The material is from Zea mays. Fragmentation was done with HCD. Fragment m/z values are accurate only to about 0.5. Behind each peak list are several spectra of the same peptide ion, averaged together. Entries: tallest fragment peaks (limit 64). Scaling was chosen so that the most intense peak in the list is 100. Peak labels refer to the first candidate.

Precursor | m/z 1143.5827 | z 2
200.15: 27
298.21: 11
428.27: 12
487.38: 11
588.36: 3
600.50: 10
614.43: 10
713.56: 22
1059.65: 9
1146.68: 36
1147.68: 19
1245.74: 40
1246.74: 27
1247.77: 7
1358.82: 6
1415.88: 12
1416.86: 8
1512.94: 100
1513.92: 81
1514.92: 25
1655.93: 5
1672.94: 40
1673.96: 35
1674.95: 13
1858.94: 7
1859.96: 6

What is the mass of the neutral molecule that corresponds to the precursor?
2285.151 Da, calculated as (m/z − 1.00728) × 2.

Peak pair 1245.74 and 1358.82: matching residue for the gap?
The spacing comes out at 113.08. That corresponds to leucine or isoleucine (L/I), residue mass 113.08.

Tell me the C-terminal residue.
R, that is, arginine.

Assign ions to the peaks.
487.38 → y5+
600.50 → y6+
713.56 → y7+
1059.65 → y10+
1146.68 → y11+
1245.74 → y12+
1358.82 → y13+
1415.88 → y14+
1512.94 → y15+
1672.94 → y16+
1858.94 → y18+
200.15 → b2+
428.27 → b4+
614.43 → b6+
1655.93 → y16-NH3+
1147.68 → y11+ iso1
1246.74 → y12+ iso1
1416.86 → y14+ iso1
1513.92 → y15+ iso1
1673.96 → y16+ iso1
1859.96 → y18+ iso1

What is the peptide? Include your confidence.
  AQVESVC[Carbamidomethyl]PGIVSC[Carbamidomethyl]ADILAVAAR: almost certain, 99%